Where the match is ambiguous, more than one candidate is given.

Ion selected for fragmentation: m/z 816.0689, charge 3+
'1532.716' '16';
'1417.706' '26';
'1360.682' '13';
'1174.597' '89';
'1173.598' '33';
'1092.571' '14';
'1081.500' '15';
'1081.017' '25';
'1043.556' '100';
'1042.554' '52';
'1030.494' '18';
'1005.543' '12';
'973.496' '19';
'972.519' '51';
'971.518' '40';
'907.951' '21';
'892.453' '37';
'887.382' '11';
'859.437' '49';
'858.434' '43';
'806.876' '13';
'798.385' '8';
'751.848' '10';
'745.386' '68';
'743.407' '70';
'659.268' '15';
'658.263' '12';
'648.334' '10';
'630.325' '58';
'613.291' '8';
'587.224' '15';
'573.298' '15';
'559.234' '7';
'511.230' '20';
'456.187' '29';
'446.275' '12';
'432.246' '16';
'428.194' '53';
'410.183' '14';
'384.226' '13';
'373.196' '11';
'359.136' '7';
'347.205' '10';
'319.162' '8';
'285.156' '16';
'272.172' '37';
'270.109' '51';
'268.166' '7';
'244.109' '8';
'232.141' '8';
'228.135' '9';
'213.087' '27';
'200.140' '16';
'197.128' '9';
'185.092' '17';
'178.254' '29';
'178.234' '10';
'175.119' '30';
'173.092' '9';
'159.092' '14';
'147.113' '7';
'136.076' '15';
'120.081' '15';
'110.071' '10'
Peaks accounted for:
  120.081 F immonium
  173.092 b2
  175.119 y1
  268.166 b3-H2O
  373.196 y7²⁺
  446.275 y4
  630.325 y6-H2O
  648.334 y6
  745.386 y7
  892.453 y8
  907.951 y18²⁺
  1005.543 y9
  1030.494 y20²⁺
  1081.017 y21²⁺
  1081.500 b11
  1092.571 y10
Leading candidate: ATITNMGAELGATTSIFPSDAVTR with a sodium ion in place of a proton (+21.982 Da) (unlocalised) 90%
Measured neutral mass: 2445.185 Da

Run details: Taxonomy: Moorella thermoacetica ATCC 39073. Conditions of this sample: strain: ATCC 39073. Peptides were generated by digestion with trypsin. Fragmentation by HCD; spectra measured on Orbitrap Fusion Lumos.